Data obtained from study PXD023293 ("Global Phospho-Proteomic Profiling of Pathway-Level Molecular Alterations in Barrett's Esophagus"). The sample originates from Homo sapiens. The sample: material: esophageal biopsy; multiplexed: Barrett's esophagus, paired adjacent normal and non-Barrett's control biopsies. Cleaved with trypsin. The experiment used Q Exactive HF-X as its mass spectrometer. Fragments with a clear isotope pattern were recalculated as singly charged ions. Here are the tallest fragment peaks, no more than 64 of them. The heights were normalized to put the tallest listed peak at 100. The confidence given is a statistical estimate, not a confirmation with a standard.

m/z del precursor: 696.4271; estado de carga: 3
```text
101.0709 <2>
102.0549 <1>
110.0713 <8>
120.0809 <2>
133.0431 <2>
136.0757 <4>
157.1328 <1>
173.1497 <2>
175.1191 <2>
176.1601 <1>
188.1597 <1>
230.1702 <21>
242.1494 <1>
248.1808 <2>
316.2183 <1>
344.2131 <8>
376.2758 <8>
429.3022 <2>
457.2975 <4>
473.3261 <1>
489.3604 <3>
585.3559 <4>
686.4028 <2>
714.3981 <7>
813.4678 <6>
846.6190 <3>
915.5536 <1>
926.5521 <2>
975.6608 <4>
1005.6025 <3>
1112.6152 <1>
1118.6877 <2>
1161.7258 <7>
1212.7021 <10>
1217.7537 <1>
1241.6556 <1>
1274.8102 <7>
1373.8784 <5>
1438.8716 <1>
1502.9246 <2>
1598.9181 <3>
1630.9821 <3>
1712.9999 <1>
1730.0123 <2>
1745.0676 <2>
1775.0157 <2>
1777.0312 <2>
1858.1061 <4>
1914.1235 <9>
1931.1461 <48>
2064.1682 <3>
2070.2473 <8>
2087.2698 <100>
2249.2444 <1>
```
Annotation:
imm. Q 101.0709
imm. E 102.0549
cleaved tag 230.1702
a1 316.2183
b1 344.2131
y1 376.2758
a2 429.3022
b2 457.2975
y2 489.3604
b3 585.3559
a4 686.4028
b4 714.3981
b5 813.4678
y3 846.6190
b6 926.5521
y4 975.6608
b8 1112.6152
y6 1161.7258
b9 1241.6556
y7 1274.8102
y8 1373.8784
y9 1502.9246
b10 1598.9181
y10 1630.9821
precursor 2087.2698
Rank 1: [+229.1629]-NLQEVLGEEK[+229.1629]LK[+229.1629] [0.99]
Formula: C85[13C]12H166N19[15N]3O27
Calculated monoisotopic mass: 2086.2606 Da
Intensity explained: 62%
Cleavages seen: 10 of 11
Source protein: Tyrosine--tRNA ligase, cytoplasmic (YARS1, P54577)
Protein's organism: Homo sapiens
Stretches of unproven order: G7-E8